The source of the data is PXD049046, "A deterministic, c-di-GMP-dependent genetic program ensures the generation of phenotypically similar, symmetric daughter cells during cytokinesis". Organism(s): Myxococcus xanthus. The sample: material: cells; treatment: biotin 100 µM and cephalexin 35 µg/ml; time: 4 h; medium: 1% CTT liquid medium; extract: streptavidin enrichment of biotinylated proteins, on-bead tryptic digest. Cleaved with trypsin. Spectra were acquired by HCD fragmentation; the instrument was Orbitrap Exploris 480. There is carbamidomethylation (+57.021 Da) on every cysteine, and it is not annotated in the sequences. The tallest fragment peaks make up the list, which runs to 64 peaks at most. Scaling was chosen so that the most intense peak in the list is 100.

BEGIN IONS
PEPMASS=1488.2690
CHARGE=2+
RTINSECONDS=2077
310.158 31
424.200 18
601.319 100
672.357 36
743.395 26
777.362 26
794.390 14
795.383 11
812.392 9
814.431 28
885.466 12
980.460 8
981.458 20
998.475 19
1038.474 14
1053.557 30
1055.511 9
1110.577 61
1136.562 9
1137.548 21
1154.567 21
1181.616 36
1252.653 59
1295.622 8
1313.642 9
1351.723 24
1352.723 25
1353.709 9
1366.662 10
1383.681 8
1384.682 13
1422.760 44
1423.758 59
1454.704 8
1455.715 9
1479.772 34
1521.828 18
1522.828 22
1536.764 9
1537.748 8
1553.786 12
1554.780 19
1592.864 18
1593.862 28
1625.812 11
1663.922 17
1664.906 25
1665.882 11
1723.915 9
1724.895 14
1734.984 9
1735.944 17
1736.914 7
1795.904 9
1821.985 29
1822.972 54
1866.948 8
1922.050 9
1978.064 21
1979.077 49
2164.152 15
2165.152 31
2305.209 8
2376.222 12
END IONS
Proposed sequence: QLESK[+226.0776]WGVSAAAVAVAAGPAAAAAPVEEK, fairly confident, 90%
Chemical formula: C132H211N35O41S
Calculated monoisotopic mass: 2974.5222 Da
Bond coverage: 16 of 28
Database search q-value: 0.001
Protein: Large ribosomal subunit protein bL12 (rplL, Q1D7U4)
Residues: 25-53
Species: Myxococcus xanthus
Measured neutral mass: 2974.523 Da
Order not fixed by the main ion series: Q1-K5, G7-V8, S9-A11, P19-A20, P25-K29
Fragment assignments: 601.319 [y5]; 672.357 [y6]; 743.395 [y7]; 794.390 [b5-H2O]; 812.392 [b5]; 814.431 [y8]; 885.466 [y9]; 980.460 [b6-H2O]; 981.458 [b6-NH3]; 998.475 [b6]; 1038.474 [b7-NH3]; 1053.557 [y11]; 1110.577 [y12]; 1136.562 [b8-H2O]; 1137.548 [b8-NH3]; 1154.567 [b8]; 1181.616 [y13]; 1252.653 [y14]; 1351.723 [y15]; 1352.723 [y15 isotope]; 1383.681 [b11]; 1422.760 [y16]; 1423.758 [y16 isotope]; 1454.704 [b12]; 1455.715 [b12 isotope]; 1521.828 [y17]; 1522.828 [y17 isotope]; 1536.764 [b13-NH3]; 1553.786 [b13]; 1554.780 [b13 isotope]; 1592.864 [y18]; 1593.862 [y18 isotope]; 1821.985 [y21]; 1978.064 [y23]; 1979.077 [y23 isotope]; 2164.152 [y24]; 2165.152 [y24 isotope]